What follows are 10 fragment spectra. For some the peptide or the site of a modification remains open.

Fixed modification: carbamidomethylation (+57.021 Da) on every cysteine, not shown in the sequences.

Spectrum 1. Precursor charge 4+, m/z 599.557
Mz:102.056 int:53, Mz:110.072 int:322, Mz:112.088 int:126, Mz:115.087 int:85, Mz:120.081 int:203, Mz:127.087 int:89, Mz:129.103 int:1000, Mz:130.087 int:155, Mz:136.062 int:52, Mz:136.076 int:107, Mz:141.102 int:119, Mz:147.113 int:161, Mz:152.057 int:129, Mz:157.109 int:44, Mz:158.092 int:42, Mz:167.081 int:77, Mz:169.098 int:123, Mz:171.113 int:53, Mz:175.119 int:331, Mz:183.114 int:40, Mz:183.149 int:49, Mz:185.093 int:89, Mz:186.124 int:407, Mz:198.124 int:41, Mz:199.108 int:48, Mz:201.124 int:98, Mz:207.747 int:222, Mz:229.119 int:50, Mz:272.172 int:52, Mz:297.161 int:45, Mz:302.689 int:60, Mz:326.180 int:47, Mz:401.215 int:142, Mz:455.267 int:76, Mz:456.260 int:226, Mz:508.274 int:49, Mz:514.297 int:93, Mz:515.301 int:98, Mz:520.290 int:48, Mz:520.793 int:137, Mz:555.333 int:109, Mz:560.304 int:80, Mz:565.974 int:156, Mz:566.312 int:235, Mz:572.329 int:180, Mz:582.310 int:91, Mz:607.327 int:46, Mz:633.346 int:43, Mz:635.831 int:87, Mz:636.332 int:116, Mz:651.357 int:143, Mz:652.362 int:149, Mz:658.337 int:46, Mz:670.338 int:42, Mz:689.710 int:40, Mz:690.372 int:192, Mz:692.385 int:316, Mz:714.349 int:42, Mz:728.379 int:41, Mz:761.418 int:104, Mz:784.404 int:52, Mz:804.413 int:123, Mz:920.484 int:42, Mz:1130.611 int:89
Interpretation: unidentified

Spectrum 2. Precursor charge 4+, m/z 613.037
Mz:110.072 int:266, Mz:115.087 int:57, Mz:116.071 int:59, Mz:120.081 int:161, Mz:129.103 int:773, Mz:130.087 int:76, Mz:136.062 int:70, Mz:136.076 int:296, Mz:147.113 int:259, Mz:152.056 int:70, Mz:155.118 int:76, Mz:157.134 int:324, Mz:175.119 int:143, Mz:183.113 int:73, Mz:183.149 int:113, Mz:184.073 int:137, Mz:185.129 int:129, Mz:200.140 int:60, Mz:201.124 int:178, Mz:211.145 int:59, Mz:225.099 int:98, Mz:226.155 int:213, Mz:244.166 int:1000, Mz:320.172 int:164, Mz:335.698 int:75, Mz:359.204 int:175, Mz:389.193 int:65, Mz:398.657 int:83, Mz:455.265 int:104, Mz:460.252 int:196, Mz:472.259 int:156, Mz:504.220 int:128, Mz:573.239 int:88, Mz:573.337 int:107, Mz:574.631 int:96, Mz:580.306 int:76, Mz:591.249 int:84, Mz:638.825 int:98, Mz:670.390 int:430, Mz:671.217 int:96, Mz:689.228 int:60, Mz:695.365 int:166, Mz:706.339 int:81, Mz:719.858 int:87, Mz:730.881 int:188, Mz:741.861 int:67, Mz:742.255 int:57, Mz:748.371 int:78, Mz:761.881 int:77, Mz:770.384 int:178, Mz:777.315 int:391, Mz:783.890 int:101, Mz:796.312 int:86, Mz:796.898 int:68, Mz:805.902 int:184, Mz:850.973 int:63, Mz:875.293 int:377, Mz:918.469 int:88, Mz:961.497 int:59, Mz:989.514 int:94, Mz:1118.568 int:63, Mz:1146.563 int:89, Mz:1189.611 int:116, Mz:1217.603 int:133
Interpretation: unassigned

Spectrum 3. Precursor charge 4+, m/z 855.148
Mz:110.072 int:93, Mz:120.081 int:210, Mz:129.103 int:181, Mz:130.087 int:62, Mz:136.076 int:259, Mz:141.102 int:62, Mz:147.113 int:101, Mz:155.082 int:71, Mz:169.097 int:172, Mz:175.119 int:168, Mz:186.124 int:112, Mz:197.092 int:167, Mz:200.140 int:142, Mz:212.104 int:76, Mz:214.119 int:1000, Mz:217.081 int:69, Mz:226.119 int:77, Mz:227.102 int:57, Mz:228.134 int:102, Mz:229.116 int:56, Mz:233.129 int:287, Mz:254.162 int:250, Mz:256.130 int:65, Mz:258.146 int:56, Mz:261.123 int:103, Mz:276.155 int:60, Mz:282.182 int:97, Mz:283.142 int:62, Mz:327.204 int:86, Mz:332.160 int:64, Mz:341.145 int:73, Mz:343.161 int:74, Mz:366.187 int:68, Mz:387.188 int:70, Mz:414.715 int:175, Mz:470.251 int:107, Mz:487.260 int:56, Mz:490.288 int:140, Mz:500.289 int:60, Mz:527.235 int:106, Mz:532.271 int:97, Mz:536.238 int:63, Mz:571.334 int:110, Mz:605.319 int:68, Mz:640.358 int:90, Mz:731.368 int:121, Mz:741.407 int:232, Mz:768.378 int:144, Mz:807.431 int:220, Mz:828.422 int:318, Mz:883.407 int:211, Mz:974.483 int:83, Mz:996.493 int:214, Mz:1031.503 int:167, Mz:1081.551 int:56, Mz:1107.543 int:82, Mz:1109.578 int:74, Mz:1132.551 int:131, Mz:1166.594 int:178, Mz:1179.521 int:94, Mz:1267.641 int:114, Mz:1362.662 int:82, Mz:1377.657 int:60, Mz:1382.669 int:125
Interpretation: not identified

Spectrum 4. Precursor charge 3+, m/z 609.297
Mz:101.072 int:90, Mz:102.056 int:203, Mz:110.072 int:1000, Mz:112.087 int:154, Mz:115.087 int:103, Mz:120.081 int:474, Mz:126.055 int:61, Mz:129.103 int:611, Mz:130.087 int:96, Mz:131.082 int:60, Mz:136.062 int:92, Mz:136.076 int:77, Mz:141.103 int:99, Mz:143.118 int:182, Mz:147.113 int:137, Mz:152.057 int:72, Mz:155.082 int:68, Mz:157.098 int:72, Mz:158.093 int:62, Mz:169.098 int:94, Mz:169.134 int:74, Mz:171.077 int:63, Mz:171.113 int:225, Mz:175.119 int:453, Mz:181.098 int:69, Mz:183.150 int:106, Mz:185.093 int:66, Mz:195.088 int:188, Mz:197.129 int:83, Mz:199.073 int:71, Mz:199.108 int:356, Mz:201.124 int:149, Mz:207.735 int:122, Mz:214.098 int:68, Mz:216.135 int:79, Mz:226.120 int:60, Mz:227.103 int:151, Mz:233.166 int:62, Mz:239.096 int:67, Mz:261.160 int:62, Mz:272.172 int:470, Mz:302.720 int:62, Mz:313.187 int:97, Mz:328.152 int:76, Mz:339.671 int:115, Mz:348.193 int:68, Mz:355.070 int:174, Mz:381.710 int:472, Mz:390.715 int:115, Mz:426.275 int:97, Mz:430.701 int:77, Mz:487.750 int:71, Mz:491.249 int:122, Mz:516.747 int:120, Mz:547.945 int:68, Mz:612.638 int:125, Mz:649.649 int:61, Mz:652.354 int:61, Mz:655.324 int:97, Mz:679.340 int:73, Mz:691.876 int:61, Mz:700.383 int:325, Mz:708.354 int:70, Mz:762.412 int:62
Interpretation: unassigned

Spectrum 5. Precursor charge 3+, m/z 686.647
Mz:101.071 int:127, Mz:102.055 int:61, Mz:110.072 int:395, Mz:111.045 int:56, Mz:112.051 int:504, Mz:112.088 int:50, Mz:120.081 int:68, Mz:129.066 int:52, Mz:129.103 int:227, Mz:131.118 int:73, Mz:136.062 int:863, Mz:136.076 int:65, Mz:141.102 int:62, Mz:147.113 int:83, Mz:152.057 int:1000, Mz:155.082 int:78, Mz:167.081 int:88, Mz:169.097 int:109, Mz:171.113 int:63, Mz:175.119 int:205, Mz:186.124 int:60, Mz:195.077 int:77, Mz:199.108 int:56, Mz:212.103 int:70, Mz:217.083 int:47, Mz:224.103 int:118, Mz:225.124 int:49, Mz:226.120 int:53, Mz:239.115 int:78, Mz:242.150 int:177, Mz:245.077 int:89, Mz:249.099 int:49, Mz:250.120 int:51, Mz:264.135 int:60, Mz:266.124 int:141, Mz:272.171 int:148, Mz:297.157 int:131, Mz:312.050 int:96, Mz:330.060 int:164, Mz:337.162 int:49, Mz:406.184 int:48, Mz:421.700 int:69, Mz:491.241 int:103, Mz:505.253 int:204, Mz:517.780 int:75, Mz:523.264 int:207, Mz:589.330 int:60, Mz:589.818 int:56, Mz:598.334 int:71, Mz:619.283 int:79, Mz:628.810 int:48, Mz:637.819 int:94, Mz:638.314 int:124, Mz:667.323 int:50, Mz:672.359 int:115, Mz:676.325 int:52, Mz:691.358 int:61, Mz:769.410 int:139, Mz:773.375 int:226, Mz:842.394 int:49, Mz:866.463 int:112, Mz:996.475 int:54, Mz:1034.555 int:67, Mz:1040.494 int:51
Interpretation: HQASVPAQTPTS(ph)PGQAMNR
Confidence in the match: good, 90%
Also possible: HQASVPAQT(ph)PTSPGQAMNR (speculative, 10%)
Too few site-determining ions to place the modification firmly.
Chemical formula: C81H133N28O31PS
Calculated mass: 2056.9150 Da
Matched intensity: 27%
Residues the ladder does not order: H1-Q2, S4-V5, P6-A7, Q8-S12, G14-Q15, A16-N18
Fragment annotation (top candidate): {"imm. H": 110.07, "y7": 773.38, "b5": 523.26, "y1": 175.12, "b5-H2O": 505.25, "b2": 266.12, "int(PAQ)": 297.16, "imm. Q": 101.07, "y4": 491.24, "y8-H3PO4++": 421.70, "b7": 691.36, "y6": 676.33, "y10-H3PO4": 1040.49, "imm. R-NH3": 112.09, "b3": 337.16, "y8-H3PO4": 842.39, "b2-NH3": 249.10, "b4-H2O": 406.18}

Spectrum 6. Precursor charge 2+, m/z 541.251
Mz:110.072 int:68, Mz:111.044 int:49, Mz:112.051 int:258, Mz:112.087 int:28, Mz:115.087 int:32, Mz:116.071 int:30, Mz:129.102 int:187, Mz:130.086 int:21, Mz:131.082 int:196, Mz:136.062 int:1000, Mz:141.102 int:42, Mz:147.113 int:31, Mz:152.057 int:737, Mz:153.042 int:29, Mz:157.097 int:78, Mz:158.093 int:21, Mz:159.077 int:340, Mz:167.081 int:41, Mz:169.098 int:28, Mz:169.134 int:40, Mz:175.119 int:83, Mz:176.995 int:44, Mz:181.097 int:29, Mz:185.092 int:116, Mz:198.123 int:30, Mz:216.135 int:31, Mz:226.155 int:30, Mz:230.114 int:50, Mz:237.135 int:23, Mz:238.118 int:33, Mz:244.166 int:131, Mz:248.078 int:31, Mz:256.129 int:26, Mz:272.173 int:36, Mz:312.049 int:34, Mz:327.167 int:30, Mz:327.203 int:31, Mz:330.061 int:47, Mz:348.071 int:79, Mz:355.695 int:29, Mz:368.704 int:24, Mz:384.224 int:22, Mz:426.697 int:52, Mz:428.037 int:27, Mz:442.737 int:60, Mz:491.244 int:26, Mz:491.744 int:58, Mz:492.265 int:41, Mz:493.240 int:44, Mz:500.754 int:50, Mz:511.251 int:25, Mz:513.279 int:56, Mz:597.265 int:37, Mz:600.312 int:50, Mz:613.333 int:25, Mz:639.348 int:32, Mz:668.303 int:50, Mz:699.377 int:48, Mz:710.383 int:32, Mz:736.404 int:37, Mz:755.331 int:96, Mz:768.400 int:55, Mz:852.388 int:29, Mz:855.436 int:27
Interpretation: SAAPSAATT(ph)PK
Confidence in the match: good, 85%
Also possible: SAAPSAAT(ph)TPK (speculative, 15%)
Too few site-determining ions to place the modification firmly.
Chemical formula: C42H73N12O19P
Calculated mass: 1080.4853 Da
Matched intensity: 27%
Residues the ladder does not order: S1-A2, A7-T9
Fragment annotation (top candidate): {"b2": 159.08, "a2": 131.08, "y1-H2O": 129.10, "y2": 244.17, "y7": 755.33, "y8++": 426.70, "y6": 668.30, "b3": 230.11, "parent-H3PO4++": 492.27, "y5": 597.27, "int(APS-H2O)": 238.12, "y3-H3PO4": 327.20, "y1": 147.11, "y2-H2O": 226.16, "b4": 327.17, "y8": 852.39, "int(APS)": 256.13, "y1-NH3": 130.09}

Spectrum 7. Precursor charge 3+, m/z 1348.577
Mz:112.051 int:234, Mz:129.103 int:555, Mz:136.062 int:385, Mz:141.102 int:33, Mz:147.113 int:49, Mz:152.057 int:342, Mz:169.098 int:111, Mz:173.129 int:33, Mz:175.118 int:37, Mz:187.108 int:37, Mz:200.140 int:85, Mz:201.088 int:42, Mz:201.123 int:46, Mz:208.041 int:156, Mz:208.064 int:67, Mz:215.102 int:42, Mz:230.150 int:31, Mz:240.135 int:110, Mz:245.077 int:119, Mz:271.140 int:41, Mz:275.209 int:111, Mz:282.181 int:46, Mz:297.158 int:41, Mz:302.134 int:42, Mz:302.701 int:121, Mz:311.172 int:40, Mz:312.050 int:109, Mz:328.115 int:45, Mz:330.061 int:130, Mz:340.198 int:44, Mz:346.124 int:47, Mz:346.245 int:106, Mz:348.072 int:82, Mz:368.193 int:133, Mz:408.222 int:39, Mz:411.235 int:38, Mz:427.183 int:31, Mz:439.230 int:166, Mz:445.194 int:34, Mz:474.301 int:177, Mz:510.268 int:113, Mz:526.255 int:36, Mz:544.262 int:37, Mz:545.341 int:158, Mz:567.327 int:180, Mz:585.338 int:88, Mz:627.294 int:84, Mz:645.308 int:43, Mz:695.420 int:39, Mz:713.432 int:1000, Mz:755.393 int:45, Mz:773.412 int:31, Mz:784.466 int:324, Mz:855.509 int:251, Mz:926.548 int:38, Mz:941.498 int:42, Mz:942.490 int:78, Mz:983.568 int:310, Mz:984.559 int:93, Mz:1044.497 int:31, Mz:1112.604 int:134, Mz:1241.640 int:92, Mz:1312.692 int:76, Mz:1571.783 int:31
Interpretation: none found

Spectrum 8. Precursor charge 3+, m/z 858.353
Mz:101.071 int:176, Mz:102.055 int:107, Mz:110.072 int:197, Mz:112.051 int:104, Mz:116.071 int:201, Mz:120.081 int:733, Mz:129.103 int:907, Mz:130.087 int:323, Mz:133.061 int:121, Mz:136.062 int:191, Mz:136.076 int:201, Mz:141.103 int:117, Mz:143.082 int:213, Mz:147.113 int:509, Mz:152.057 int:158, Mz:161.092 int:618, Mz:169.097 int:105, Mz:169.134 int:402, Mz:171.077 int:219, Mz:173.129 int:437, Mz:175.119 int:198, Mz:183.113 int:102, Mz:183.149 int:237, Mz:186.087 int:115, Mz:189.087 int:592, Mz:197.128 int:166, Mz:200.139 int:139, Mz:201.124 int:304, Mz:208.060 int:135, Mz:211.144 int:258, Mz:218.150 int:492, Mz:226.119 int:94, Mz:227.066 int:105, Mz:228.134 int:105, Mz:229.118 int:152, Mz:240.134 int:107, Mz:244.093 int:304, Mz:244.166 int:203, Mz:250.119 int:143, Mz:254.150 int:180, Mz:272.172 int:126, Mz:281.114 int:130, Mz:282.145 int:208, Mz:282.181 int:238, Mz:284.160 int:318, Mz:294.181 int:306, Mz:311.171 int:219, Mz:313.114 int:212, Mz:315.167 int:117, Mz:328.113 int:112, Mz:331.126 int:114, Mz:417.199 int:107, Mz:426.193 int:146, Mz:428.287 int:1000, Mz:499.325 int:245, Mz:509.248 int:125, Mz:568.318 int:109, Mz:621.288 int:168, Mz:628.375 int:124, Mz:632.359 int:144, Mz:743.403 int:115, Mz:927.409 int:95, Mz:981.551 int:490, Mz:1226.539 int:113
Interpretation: no peptide assigned

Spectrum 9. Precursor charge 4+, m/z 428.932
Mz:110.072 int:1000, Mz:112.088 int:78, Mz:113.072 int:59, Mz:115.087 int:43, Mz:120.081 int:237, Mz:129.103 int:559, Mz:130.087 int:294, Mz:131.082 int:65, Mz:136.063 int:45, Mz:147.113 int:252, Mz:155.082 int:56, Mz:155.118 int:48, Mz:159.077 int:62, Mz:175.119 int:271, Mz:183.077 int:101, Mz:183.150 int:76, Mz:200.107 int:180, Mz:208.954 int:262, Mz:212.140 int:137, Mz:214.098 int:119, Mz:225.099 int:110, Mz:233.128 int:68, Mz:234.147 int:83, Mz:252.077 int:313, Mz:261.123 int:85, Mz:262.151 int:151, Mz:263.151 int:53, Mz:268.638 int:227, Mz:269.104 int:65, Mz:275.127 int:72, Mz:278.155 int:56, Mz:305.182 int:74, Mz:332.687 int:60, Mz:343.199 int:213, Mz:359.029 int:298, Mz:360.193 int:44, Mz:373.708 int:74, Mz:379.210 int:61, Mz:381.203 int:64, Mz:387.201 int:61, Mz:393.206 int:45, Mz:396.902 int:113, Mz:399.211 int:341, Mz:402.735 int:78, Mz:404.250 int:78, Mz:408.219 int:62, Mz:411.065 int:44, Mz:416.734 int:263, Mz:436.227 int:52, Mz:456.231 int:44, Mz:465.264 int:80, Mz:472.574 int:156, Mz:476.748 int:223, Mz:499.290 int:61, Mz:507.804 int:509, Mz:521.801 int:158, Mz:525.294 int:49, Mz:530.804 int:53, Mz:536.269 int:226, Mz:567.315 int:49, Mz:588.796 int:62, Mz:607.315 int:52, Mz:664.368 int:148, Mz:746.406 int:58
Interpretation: TGS(ph)LSHHS(ph)PLHHSR
Confidence in the match: fair, 70%
Also possible: TGSLS(ph)HHS(ph)PLHHSR (speculative, 20%); T(ph)GSLSHHS(ph)PLHHSR (speculative, 5%)
Too few site-determining ions to place the modification firmly.
Fragment annotation (top candidate): {"imm. H": 110.07, "y3": 399.21, "y1": 175.12, "y4++": 268.64, "y4": 536.27, "y8-H3PO4++": 476.75, "y3++": 200.11, "y2": 262.15, "imm. R-NH3": 112.09, "y6++": 373.71, "a2": 131.08, "y3-H2O": 381.20, "b2": 159.08, "y10-H3PO4++": 588.80, "y7-H3PO4++": 408.22, "y6": 746.41, "y2 isotope": 263.15}

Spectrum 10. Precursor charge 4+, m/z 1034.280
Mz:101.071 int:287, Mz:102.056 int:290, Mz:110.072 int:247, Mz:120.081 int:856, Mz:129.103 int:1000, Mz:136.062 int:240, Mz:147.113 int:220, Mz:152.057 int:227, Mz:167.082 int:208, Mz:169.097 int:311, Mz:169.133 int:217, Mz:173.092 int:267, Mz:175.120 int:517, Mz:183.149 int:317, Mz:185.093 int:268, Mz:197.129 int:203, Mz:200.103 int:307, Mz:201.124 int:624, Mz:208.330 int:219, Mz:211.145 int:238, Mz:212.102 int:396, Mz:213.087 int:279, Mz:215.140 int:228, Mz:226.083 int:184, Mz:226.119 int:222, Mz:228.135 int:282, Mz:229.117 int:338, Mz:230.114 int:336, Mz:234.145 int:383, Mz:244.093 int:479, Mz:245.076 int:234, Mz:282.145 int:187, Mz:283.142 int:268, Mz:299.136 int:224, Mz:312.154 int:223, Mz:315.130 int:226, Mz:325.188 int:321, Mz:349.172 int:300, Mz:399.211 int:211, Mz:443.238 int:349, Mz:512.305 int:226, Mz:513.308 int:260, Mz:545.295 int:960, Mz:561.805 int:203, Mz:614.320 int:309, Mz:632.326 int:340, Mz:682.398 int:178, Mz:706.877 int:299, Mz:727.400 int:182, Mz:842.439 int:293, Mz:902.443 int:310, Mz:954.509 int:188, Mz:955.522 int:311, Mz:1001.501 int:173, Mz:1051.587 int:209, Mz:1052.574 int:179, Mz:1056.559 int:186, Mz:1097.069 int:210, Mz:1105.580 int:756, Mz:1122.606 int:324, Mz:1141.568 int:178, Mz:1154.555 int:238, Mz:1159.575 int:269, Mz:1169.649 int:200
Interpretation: unidentified

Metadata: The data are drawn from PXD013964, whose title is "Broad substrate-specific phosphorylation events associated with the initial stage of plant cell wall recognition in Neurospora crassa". The sample material stems from Neurospora crassa. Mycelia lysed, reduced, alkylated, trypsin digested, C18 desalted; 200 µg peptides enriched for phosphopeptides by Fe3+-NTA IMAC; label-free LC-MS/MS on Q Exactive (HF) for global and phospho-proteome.